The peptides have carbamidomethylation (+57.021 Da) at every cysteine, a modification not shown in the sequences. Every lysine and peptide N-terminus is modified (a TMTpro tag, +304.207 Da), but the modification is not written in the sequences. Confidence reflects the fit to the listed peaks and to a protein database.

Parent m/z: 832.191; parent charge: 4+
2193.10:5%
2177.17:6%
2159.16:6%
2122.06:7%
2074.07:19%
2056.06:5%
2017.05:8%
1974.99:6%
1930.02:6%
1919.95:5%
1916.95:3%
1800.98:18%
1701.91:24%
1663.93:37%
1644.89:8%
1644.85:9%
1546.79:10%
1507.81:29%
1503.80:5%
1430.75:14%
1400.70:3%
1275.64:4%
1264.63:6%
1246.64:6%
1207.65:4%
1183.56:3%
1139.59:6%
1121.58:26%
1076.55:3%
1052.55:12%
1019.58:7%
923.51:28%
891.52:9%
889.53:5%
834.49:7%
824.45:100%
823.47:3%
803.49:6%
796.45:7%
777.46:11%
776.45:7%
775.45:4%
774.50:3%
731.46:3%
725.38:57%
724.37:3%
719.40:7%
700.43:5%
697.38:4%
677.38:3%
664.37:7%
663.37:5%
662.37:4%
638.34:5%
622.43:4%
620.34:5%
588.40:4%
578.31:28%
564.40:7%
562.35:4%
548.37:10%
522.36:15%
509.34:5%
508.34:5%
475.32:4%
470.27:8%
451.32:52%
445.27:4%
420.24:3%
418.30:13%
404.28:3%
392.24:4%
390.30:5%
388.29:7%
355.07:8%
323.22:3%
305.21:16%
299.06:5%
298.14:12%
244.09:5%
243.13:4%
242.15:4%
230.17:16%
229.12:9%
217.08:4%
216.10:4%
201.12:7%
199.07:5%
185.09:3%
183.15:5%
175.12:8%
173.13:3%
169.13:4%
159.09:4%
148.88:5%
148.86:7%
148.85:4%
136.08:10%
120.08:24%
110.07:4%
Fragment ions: none made
Possible identities: none found

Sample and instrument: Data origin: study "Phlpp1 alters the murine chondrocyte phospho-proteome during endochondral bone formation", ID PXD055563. Organism: Mus musculus. Conditions of this sample: material: chondrocytes; extract: total protein (unenriched); fraction: 03. Proteins were subjected to digestion with trypsin. Spectra were acquired on Orbitrap Fusion Lumos.